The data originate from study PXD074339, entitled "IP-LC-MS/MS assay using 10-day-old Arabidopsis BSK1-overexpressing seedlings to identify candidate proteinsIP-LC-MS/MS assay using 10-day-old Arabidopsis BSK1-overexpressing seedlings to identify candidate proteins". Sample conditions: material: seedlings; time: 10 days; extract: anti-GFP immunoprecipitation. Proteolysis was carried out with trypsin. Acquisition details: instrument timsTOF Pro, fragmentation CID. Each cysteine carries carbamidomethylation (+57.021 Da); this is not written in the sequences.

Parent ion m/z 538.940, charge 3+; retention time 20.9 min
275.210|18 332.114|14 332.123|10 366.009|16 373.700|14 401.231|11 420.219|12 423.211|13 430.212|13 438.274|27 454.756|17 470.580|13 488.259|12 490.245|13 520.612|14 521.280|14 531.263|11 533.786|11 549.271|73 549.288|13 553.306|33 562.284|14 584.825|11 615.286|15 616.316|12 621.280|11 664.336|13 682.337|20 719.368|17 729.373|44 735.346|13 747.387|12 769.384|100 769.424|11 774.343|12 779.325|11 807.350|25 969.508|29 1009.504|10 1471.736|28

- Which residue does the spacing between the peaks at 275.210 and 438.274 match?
  The peaks are 163.064 apart, matching tyrosine (Y) with residue mass 163.063.

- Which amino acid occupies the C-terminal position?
  Residue: lysine (K).

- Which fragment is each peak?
  275.21 is y2+; 438.27 is y3+; 553.31 is y4+; 682.34 is y5+; 769.38 is y6+; 969.51 is y8+; 533.79 is y9++; 1471.74 is y12+; 549.27 is b4+; 747.39 is b6+; 664.34 is y5-H2O+; 531.26 is b4-H2O+; 729.37 is b6-H2O+; 332.11 is internal SED

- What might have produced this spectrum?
  [+42.0106]-TKNYPTVSEDYKK
Assignment confidence: very high
Alternative assignments: none

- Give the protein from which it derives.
  L-ascorbate peroxidase 1, cytosolic (APX1, Q05431), residues 2 to 14.